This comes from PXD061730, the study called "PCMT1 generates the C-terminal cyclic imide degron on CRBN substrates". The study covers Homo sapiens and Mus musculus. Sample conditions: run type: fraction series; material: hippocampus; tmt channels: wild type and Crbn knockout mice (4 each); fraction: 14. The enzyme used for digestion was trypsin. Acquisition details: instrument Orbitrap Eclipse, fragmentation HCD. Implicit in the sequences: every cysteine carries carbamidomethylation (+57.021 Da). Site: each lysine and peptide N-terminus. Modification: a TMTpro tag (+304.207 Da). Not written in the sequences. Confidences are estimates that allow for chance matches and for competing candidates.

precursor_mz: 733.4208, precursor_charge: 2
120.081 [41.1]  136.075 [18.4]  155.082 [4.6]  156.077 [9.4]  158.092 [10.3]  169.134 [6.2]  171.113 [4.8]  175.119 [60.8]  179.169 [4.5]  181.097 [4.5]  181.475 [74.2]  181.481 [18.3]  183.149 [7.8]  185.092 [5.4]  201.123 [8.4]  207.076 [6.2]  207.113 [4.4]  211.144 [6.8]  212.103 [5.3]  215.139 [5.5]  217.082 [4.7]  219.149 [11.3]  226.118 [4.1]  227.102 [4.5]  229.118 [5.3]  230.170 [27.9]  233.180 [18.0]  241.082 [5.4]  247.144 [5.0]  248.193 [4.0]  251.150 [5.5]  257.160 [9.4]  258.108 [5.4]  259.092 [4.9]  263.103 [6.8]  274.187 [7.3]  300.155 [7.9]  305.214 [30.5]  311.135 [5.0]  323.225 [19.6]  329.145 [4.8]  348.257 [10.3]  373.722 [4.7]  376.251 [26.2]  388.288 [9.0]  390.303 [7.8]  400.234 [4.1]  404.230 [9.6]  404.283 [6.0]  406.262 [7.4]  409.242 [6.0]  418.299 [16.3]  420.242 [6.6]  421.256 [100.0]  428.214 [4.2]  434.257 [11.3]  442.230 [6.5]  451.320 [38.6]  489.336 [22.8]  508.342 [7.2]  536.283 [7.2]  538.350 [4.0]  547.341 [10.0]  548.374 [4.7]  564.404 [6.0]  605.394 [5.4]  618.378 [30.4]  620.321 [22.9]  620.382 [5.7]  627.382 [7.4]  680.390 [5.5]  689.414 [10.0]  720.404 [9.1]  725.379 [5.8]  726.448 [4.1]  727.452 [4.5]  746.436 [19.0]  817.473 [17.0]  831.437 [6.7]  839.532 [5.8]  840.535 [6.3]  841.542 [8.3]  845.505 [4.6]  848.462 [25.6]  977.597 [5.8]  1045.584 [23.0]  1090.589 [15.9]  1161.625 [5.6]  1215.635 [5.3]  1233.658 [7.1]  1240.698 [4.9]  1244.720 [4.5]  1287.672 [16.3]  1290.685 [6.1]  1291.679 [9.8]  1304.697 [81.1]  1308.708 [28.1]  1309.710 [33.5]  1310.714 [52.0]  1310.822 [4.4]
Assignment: ALEQALDFVR [99%]
Mods: only the fixed ones | Neutral mass: 1464.827 Da | Termini: one end was not made by the enzyme | Order not shown by the fragments: none
Ion assignments:
mz,ion
421.256,y3
175.119,y1
120.081,immonium F
305.214,intact tag
618.378,b3
376.251,b1
848.462,y7
1045.584,b7
489.336,b2
746.436,b4
817.473,b5
1090.589,y9
348.257,a1
158.092,y1-17
404.230,y3-17
257.160,y2-17
720.404,y6
300.155,internal-ALD
274.187,y2
536.283,y4
831.437,y7-17
442.230,internal-LEQA
311.135,internal-EQA-18
329.145,internal-EQA
428.214,internal-QALD